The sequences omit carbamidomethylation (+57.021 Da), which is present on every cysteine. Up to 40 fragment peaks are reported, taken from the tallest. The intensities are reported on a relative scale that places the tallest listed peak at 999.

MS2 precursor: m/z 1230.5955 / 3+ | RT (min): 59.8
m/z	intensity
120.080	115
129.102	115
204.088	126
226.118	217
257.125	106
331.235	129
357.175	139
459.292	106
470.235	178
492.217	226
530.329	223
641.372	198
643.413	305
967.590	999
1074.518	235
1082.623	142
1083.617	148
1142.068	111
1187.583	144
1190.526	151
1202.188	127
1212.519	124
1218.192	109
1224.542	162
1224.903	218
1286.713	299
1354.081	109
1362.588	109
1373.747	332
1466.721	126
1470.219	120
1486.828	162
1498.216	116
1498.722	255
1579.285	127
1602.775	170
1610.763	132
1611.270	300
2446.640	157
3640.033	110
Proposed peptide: no peptide assigned
Neutral mass: 3688.765 Da

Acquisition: Experimental condition: organism: Brassica napus; material: rapeseed protein isolate; extract: alkaline extraction, acid precipitation, soluble at pH 7.2, ultrafiltration 3 kDa. The peptides result from digestion with trypsin. The measurements used Orbitrap Exploris 480 as the mass spectrometer and HCD for fragmentation.